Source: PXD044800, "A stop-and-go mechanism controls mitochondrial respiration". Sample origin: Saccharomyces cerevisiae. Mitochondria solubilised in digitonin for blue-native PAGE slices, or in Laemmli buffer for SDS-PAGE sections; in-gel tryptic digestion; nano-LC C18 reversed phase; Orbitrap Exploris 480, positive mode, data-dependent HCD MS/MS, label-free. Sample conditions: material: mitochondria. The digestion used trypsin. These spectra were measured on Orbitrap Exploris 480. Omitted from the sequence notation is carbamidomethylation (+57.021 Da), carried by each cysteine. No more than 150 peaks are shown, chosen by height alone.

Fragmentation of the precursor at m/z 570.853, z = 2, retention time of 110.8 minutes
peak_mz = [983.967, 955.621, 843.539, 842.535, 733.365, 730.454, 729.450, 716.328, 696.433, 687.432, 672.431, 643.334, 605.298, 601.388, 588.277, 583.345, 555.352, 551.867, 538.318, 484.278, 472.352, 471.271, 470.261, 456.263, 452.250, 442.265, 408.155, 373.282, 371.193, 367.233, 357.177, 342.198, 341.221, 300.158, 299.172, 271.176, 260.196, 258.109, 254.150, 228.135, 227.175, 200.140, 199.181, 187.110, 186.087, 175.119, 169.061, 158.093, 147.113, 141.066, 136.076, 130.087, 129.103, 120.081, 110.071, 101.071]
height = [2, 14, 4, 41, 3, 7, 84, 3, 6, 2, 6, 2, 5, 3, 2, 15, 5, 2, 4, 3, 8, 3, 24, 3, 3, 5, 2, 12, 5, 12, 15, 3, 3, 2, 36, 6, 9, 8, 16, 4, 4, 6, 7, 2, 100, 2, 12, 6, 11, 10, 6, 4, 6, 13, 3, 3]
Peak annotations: [(147.113, "y1"), (260.196, "y2"), (373.282, "y3"), (472.352, "y4"), (601.388, "y5"), (672.431, "y6"), (729.450, "y7"), (842.535, "y8"), (955.621, "y9"), (186.087, "b2"), (299.172, "b3"), (129.103, "y1-H2O"), (130.087, "y1-NH3"), (169.061, "b2-NH3"), (452.250, "b5-NH3"), (158.093, "a2"), (271.176, "a3"), (199.181, "int LL-CO"), (200.140, "int NL-CO"), (227.175, "int LL"), (228.135, "int NL"), (258.109, "int GAE"), (300.158, "int AEV"), (341.221, "int NLL"), (357.177, "int GAEV"), (371.193, "int LGAE"), (730.454, "y7 13C"), (843.539, "y8 13C")]
Peptide: ANLLGAEVLIK [99%]
Molecular formula: C52H93N13O15 | Monoisotopic mass: 1139.6914 Da | Backbone bonds with an ion: 9 of 10 | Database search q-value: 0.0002 | Protein match: Cytochrome b-c1 complex subunit 1, mitochondrial (COR1, P07256) | Location: 387-397 | Species: Saccharomyces cerevisiae | Termini: one end was not made by the enzyme